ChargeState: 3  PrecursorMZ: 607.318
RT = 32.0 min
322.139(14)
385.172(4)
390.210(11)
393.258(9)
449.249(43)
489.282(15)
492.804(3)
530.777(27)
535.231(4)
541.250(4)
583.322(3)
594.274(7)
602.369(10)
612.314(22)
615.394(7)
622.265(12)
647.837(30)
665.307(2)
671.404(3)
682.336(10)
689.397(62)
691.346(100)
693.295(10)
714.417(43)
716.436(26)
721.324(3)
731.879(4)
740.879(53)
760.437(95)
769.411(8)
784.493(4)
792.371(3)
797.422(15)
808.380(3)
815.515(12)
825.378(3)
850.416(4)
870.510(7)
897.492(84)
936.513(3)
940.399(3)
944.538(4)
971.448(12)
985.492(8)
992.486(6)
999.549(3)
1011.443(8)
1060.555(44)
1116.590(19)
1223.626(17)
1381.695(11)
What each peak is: 390.210 is y3 +SQR | 489.282 is y4 +V | 602.369 is y5 +I | 689.397 is y6 +S | 760.437 is y7 +A | 897.492 is y8 +H | 449.249 is y8²⁺ | 1060.555 is y9 +Y | 530.777 is y9²⁺ | 1223.626 is y10 +Y | 612.314 is y10²⁺ | 647.837 is y11²⁺ +A | 1381.695 is y12 +S | 691.346 is y12²⁺ | 740.879 is y13²⁺ +V | 797.422 is y14²⁺ +I | 682.336 is y12-H2O²⁺ | 731.879 is y13-H2O²⁺ | 322.139 is internal-SAY | 535.231 is internal-AYYH
Peptide matches:
1. EPIVSAYYHASIVSQR [almost certain]
Modifications: none
Monoisotopic mass: 1818.9264 Da
Intensity explained: 73%
Bond coverage: 12 of 15
Precursor neutral mass: 1818.932 Da
Stretches of unproven order: E1-P2, S14-R16

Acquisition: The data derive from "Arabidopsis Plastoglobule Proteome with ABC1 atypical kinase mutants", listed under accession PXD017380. The sample was taken from Arabidopsis thaliana. Enzyme: trypsin. The measurements were made on Q Exactive.